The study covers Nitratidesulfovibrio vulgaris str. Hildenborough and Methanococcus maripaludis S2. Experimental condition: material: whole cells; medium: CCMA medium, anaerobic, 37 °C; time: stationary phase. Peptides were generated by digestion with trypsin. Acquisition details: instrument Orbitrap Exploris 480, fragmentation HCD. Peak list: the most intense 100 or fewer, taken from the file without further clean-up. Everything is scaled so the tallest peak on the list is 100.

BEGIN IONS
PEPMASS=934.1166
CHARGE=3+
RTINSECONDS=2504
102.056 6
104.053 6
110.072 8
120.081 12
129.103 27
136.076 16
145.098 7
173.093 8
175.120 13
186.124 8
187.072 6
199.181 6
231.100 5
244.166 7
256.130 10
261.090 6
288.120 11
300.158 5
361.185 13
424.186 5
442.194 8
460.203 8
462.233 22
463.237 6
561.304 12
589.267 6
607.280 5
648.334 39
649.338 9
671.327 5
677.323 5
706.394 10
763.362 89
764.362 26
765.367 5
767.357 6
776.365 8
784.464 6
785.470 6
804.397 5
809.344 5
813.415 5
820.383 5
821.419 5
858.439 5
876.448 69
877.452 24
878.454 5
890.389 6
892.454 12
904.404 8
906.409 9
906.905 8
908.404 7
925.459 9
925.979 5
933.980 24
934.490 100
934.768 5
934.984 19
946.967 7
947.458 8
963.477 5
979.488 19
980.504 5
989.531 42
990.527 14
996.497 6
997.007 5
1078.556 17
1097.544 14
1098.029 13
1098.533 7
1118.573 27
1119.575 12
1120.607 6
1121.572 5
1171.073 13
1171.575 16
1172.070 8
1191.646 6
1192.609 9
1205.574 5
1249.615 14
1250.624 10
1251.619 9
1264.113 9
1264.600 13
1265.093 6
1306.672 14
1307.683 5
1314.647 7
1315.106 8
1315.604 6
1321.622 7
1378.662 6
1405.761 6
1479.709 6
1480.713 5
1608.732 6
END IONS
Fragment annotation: 175.120 y1 +R, 361.185 y3 +GE, 462.233 y4 +T, 561.304 y5 +V, 648.334 y6 +S, 763.362 y7 +D, 876.448 y8 +I, 989.531 y9 +L, 1118.573 y10 +E, 1249.615 y11 +M, 1378.662 y12 +E, 1479.709 y13 +T, 1608.732 y14 +E, 946.967 y17(2+) +GKV, 996.497 y18(2+) +V, 1097.544 y20(2+) +SD, 1171.073 y21(2+) +F, 1264.113 y23(2+) +GE, 173.093 b2 +AT, 460.203 b5 +TGE, 607.280 b6 +F, 809.344 b8 +SD, 908.404 b9 +V, 1321.622 b13, 776.365 b15(2+) +TE, 906.409 b17(2+) +ME, 858.439 y8-H2O, 256.130 b3-H2O, 442.194 b5-H2O, 589.267 b6-H2O, 890.389 b9-H2O, 767.357 b15-H2O(2+), 145.098 a2, 186.124 int. GK, 231.100 int. ET, 261.090 int. EM, 288.120 int. TGE, 102.056 immonium E, 104.053 immonium M, 120.081 immonium F, 463.237 y4+i, 649.338 y6+i, 764.362 y7+i, 765.367 y7+2i, 877.452 y8+i, 878.454 y8+2i, 906.905 b17(2+)+i, 990.527 y9+i, 997.007 y18(2+)+i, 1119.575 y10+i, 1171.575 y21(2+)+i, 1172.070 y21(2+)+2i, 1250.624 y11+i, 1251.619 y11+2i, 1480.713 y13+i
Candidate: ATTGEFSDVGKVETEMELIDSVTGER
Conf.: 99%
Modifications: none; Chemical formula: C117H190N30O47S; Mass error: +5.7 ppm; Share of listed intensity explained: 60%; Bonds covered: 19 of 25; Source protein: Lipoprotein, putative (DVU_0243, Q72FH0); Protein's organism: Nitratidesulfovibrio vulgaris; Observed mass: 2799.328 Da; Order not shown by the fragments: A1-T2, G4-E5, S7-D8, G10-V12, G24-E25
Looks chimeric with: EGLYVDIVSGEPLFSSR (2+), giving 187.072 b2, 300.158 b3, 677.323 b6, 706.394 y6, 892.454 y8, 979.488 y9, 1078.556 y10, 1191.646 y11, 1306.672 y12